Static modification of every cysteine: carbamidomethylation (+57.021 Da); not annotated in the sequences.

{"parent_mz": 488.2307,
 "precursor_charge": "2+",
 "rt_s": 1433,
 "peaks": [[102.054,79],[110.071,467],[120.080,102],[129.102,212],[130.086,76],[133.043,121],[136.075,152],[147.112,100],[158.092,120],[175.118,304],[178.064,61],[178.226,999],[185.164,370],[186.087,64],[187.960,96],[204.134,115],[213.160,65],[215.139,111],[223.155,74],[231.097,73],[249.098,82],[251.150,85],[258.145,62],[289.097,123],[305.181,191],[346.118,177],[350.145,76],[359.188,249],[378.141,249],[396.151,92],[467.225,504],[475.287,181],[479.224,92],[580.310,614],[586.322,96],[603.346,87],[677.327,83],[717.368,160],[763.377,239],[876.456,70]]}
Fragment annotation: y4 (580.310); y3 (467.225); imm H (110.071); y1 (175.118); b3-H2O (378.141); y5²⁺ (359.188); y5 (717.368); imm Y (136.075); y1-NH3 (158.092); precursor-H2O²⁺ (479.224); b3 (396.151); HL internal (251.150); a1 (102.054); HL-CO internal (223.155); a2 (231.097)
Putative IDs:
1. EEHLYER, probable
PTMs: none | Formula: C42H62N12O15 | Theoretical neutral mass: 974.4458 Da | Precursor error: +1.1 ppm | Matched intensity: 46% | Backbone bonds with an ion: 4 of 6 | From protein: Glutathione S-transferase class-mu 26 kDa isozyme (P08515) | Protein's organism: Schistosoma japonicum

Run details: The origin of the sample is Arabidopsis thaliana. Sample conditions: strain: Col-0; method: IP-MS, 140 min gradient, Orbitrap. Protein digestion was performed with trypsin. Which fragmentation method? HCD.